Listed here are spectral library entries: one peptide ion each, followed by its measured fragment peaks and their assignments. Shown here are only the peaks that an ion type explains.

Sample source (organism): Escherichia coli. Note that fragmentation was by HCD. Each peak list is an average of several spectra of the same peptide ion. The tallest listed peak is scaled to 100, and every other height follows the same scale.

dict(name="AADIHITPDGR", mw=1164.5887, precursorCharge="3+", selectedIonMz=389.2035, ms2=[
    (143.081, 11, "b2"),
    (158.091, 19, "y1-NH3"),
    (175.118, 100, "y1"),
    (187.143, 7, "internal IT-CO"),
    (197.128, 4, "internal IT-H2O"),
    (215.138, 12, "internal IT"),
    (232.139, 71, "y2"),
    (347.166, 4, "y3"),
    (364.234, 3, "internal IHI"),
    (366.175, 23, "internal DIH"),
    (398.206, 19, "y7++"),
    (437.212, 10, "internal ADIH"),
    (444.217, 18, "y4"),
    (545.266, 35, "y5"),
    (640.339, 4, "y6-H2O"),
    (658.348, 38, "y6"),
    (795.410, 8, "y7")
])
Chance of being right: 0.99

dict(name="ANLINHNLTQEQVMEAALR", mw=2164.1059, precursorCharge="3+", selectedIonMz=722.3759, ms2=[
    (101.071, 30, "imm Q"),
    (102.055, 20, "imm E"),
    (104.053, 10, "imm M"),
    (110.071, 35, "imm H"),
    (158.092, 18, "a2"),
    (169.061, 15, "b2-NH3"),
    (175.119, 66, "y1"),
    (186.087, 62, "b2"),
    (230.114, 12, "internal TQ"),
    (261.091, 12, "internal ME"),
    (271.177, 13, "a3"),
    (299.172, 23, "b3"),
    (332.127, 13, "internal MEA"),
    (430.276, 40, "y4"),
    (559.320, 40, "y5"),
    (690.361, 100, "y6"),
    (777.403, 18, "b7"),
    (789.429, 56, "y7"),
    (890.485, 14, "b8"),
    (900.467, 13, "y8-NH3"),
    (917.487, 28, "y8"),
    (973.524, 14, "b9-H2O"),
    (991.530, 12, "b9"),
    (1046.525, 24, "y9")
])
Chance of being right: 0.99